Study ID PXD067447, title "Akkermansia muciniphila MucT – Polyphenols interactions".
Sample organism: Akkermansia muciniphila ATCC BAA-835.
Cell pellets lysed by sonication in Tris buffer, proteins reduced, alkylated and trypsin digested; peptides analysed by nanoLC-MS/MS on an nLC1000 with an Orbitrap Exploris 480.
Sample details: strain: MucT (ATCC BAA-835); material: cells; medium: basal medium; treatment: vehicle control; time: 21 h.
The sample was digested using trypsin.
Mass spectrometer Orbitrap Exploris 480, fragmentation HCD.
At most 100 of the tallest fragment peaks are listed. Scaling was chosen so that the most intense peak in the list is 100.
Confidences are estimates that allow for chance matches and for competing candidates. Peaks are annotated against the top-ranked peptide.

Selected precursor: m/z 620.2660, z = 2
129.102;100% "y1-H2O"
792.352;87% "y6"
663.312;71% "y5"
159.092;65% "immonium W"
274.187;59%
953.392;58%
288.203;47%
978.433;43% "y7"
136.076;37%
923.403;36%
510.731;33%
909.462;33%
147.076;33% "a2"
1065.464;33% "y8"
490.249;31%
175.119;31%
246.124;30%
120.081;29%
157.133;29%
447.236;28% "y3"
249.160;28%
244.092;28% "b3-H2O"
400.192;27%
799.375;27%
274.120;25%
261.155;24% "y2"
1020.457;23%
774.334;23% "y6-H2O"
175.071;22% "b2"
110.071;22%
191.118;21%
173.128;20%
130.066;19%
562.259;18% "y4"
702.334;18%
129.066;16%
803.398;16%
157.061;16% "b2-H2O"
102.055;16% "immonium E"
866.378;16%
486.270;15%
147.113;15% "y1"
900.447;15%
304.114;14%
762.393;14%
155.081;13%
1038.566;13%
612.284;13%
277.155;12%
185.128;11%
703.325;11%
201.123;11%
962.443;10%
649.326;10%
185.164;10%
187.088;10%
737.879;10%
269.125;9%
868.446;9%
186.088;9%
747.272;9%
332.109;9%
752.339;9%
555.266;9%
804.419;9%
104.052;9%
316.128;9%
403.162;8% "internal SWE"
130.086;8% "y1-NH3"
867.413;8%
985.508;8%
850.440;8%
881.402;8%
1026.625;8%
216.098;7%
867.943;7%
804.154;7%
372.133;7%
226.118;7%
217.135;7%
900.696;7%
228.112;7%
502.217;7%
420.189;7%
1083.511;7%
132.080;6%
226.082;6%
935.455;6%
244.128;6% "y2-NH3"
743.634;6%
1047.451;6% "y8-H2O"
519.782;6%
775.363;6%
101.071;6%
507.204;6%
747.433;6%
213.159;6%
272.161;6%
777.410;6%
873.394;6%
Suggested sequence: SSSWETDWNK (confidence 0.99)
Formula: C54H74N14O20; Calculated monoisotopic mass: 1238.5204 Da; Precursor error: -2.4 ppm; Share of listed intensity explained: 35%; Backbone bonds with an ion: 8 of 9; Protein match: Thioredoxin domain (Amuc_1841, B2UN47); Protein positions: 23-32; Protein's organism: Akkermansia muciniphila; Specificity: one end was not made by the enzyme